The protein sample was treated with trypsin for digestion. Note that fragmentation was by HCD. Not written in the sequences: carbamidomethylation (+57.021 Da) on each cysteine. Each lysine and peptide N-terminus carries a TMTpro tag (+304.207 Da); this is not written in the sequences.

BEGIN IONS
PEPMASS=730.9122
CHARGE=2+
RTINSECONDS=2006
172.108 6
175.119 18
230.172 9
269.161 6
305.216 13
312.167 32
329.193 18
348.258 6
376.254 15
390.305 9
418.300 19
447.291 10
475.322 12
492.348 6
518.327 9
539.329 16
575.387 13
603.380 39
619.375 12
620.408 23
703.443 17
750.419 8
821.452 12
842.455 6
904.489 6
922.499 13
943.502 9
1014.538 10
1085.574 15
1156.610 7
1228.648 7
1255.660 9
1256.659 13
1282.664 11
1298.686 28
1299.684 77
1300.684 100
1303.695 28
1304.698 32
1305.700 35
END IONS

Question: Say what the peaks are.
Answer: {"175.119": "y1 +R", "329.193": "y3 +PG", "539.329": "y5 +PL", "842.455": "y8 +MAT", "943.502": "y9 +T", "1014.538": "y10 +A", "1085.574": "y11 +A", "376.254": "b1 +A", "447.291": "b2 +A", "518.327": "b3 +A", "619.375": "b4 +T", "750.419": "b5 +M", "821.452": "b6 +A", "922.499": "b7 +T", "312.167": "y3-NH3", "904.489": "b7-H2O", "348.258": "a1", "305.216": "tag ion"}

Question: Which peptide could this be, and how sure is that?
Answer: AAATMATPLPGR
Est. probability: 0.99

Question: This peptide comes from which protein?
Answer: Lamin-B2 (LMNB2, Q03252), residues 17 to 28.